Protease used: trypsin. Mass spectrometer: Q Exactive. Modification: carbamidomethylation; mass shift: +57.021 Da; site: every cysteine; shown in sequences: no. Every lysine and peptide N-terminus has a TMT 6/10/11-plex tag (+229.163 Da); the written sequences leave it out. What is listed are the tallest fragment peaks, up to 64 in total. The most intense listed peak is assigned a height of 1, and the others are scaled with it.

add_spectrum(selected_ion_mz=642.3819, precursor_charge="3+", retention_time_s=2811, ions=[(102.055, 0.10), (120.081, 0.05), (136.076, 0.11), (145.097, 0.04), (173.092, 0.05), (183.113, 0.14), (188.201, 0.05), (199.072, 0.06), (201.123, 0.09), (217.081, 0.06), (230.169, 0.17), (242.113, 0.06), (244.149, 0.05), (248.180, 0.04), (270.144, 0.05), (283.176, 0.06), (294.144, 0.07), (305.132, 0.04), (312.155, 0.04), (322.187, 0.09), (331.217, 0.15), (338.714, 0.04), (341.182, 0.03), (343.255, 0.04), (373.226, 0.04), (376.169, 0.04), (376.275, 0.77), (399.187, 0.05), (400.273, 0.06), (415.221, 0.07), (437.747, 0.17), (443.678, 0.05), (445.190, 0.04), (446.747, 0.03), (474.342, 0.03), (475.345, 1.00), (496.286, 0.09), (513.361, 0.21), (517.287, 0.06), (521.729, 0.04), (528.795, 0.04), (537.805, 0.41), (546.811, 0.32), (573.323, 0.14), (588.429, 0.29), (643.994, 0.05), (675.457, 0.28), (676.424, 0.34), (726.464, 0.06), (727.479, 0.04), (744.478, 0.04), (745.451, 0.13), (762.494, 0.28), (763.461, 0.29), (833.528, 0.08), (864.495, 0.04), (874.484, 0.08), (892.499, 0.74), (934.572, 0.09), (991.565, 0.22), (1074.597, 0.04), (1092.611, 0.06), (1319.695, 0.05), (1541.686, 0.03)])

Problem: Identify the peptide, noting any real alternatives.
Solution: GLLYSEVTASSLVK [almost certain]

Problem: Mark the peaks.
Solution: 102.055 [immonium E], 136.076 [immonium Y], 145.097 [internal TA-CO], 173.092 [internal TA], 183.113 [internal VT-H2O], 199.072 [internal SE-H2O], 201.123 [internal VT], 217.081 [internal SE], 230.169 [whole tag], 376.275 [y1], 400.273 [b2], 475.345 [y2], 513.361 [b3], 588.429 [y3], 675.457 [y4], 676.424 [b4], 744.478 [y5-H2O], 745.451 [b5-H2O], 762.494 [y5], 763.461 [b5], 833.528 [y6], 874.484 [b6-H2O], 892.499 [b6], 934.572 [y7], 991.565 [b7], 1074.597 [b8-H2O], 1092.611 [b8], 1319.695 [b11-H2O]

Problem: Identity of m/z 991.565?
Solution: That's b7 at m/z 991.565, in other words the first 7 residues (GLLYSEV), charge 1+.

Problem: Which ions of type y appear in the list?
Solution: y1, y2, y3, y4, y5, y6 and y7.

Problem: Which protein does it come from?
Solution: Alpha-adducin (Add1, Q9QYC0), residues 186 to 199.

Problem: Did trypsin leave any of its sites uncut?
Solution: None.